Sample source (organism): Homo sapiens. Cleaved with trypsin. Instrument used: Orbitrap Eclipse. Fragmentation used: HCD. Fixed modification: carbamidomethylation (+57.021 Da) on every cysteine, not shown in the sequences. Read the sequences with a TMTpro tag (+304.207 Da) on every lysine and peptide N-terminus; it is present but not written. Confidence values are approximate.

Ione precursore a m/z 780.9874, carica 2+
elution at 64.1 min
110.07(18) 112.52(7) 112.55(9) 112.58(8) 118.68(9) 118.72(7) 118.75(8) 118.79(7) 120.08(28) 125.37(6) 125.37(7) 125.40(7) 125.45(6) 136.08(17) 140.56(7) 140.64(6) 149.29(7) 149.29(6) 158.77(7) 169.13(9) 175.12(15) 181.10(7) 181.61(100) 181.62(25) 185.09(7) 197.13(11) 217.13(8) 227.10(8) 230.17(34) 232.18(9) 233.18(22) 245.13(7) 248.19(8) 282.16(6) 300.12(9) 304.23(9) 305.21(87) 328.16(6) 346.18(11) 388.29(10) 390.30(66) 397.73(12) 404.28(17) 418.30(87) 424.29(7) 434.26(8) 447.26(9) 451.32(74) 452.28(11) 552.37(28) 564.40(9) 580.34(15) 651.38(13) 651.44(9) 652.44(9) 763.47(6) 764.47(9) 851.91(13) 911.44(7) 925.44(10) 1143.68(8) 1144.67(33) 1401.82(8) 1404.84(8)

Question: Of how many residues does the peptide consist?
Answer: It has 8 residues.

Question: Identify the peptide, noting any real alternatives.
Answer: LPFTFVTK - 0.98

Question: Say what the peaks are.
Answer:
| m/z | ion |
|---|---|
| 120.08 | Imm-F |
| 305.21 | tag ion |
| 328.16 | internal-PFT-18 |
| 346.18 | internal-PFT |
| 390.30 | a1 |
| 418.30 | b1 |
| 451.32 | y1 |
| 552.37 | y2 |
| 651.44 | y3 |
| 763.47 | b4 |
| 1143.68 | y7 |